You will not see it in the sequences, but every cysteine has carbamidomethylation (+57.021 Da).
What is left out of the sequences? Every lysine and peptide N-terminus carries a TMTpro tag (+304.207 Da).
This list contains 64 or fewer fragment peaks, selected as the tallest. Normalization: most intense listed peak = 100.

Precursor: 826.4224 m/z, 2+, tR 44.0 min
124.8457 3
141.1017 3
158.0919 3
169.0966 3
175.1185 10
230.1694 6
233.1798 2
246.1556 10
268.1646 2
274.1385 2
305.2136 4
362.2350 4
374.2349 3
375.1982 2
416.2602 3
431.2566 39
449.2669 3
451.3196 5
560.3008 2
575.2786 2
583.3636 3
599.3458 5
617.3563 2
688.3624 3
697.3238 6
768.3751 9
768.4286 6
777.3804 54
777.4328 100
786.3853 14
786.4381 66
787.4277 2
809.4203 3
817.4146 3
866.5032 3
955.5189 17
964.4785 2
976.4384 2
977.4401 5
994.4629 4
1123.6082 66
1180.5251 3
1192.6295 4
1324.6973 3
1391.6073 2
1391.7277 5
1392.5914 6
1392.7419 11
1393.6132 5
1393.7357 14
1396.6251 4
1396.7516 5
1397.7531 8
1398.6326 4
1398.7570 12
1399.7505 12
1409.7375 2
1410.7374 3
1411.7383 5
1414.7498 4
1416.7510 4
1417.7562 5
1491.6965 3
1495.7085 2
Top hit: GS(ph)PAPAVLAEEAR, firm
Molecular formula: C62[13C]7H116N17[15N]2O25P
Theoretical neutral mass: 1650.8303 Da
Share of listed intensity explained: 48%
Bonds covered: 9 of 12
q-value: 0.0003
Protein: Isoform 2 of NADH dehydrogenase [ubiquinone] flavoprotein 3, mitochondrial (NDUFV3, P56181-2)
Position in protein: 305-317
Protein's organism: Homo sapiens
Order not fixed by the main ion series: P3-A4, P5-A6, A9-E10
Fragment ions:
- 141.1017: internal PA-28
- 158.0919: y_1-17
- 169.0966: internal PA
- 175.1185: y_1
- 246.1556: y_2
- 268.1646: internal PAV
- 305.2136: tag ion
- 362.2350: b_1
- 375.1982: y_3
- 431.2566: b_2-98
- 575.2786: y_5
- 599.3458: b_4-98
- 688.3624: y_6
- 697.3238: b_4
- 777.4328: precursor-98(2+)
- 787.4277: y_7
- 817.4146: precursor-18(2+)
- 866.5032: b_7-98
- 955.5189: y_9
- 964.4785: b_7
- 1123.6082: y_11
- 1192.6295: y_12-98

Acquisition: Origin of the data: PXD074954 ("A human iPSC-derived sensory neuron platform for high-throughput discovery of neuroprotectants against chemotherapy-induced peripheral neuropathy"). The specimen is from Homo sapiens. SDS lysis, reduction/alkylation, methanol/chloroform precipitation, Lys-C/trypsin digestion, Fe-NTA phosphopeptide enrichment, TMTpro 18plex labelling, high-pH reversed-phase fractionation into 24 fractions, LC-MS/MS on Orbitrap Ascend. The sample: run type: fraction series; extract: Fe-NTA phosphopeptide enrichment; fraction: 7. The protein sample was treated with trypsin for digestion. Instrument: Orbitrap Ascend, HCD.